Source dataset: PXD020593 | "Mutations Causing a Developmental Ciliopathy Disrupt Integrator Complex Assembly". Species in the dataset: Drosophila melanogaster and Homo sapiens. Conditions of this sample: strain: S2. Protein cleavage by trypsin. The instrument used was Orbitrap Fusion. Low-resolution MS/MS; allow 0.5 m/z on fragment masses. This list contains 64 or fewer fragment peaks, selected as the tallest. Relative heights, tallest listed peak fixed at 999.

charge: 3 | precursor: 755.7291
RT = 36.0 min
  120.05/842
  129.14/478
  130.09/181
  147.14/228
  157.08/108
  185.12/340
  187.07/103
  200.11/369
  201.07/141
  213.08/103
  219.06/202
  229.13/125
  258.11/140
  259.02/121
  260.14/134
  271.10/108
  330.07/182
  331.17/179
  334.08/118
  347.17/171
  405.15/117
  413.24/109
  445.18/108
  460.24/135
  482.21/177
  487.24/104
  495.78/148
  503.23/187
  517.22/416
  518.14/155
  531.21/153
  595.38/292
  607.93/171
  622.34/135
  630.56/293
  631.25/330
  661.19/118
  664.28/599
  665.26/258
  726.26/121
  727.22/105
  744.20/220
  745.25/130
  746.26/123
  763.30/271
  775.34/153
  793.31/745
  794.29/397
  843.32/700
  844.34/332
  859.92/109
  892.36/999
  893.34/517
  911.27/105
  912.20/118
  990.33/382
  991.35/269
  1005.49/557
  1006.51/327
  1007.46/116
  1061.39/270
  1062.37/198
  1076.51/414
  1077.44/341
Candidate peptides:
1) KLGEDNSVFAQALVEFGEALK	0.99
PTMs: none
Chemical formula: C102H161N25O33
Monoisotopic mass: 2264.1689 Da
Precursor error: -1.5 ppm
Matched intensity: 69%
Bonds covered: 14 of 20
Fragment assignments: 147.14 [y1], 260.14 [y2], 331.17 [y3], 460.24 [y4], 517.22 [y5], 664.28 [y6], 793.31 [y7], 892.36 [y8], 1005.49 [y9], 503.23 [y9^2+], 1076.51 [y10], 744.20 [b7], 843.32 [b8], 990.33 [b9], 495.78 [b9^2+], 1061.39 [b10], 531.21 [b10^2+], 595.38 [b11^2+], 631.25 [b12^2+], 775.34 [y7-H2O], 726.26 [b7-H2O], 271.10 [a3], 120.05 [imm F], 518.14 [y5 13C], 665.26 [y6 13C], 745.25 [b7 13C], 794.29 [y7 13C], 844.34 [b8 13C], 893.34 [y8 13C], 991.35 [b9 13C], 1006.51 [y9 13C], 1062.37 [b10 13C], 1077.44 [y10 13C]